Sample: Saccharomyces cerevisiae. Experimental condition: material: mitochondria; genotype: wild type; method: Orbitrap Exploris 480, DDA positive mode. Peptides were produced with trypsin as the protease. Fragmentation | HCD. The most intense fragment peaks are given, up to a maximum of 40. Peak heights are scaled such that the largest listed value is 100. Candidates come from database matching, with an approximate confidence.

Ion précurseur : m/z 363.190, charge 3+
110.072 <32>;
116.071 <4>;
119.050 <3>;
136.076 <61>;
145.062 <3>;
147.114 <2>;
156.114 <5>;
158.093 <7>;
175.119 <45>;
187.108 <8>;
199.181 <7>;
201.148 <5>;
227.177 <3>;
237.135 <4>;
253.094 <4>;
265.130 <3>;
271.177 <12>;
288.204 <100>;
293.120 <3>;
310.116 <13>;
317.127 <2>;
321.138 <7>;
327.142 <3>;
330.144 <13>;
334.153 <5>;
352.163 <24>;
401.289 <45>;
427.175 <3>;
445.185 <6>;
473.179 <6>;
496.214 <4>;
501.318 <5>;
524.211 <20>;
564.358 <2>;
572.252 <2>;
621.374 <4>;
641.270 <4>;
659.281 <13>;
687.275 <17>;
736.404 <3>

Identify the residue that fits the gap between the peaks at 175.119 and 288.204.
A residue mass of 113.084, that of leucine or isoleucine (L/I), matches the observed gap of 113.085.

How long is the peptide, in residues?
9 residues in total.

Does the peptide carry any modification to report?
Yes, the peptide is modified: deamidation on N4.

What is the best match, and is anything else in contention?
* DVHN(+0.98)GYILR: 0.99

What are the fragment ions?
H immonium (110.072); Y immonium (136.076); y1-NH3 (158.093); y1 (175.119); a2 (187.108); IL-CO internal (199.181); y3²⁺ (201.148); IL internal (227.177); VH internal (237.135); HN(+0.98) internal (253.094); y2-NH3 (271.177); y2 (288.204); HN(+0.98)G internal (310.116); b3-H2O (334.153); b3 (352.163); y3 (401.289); HN(+0.98)GY internal (473.179); a5 (496.214); b5 (524.211); y4 (564.358); y5 (621.374); a6 (659.281); b6 (687.275); y6 (736.404)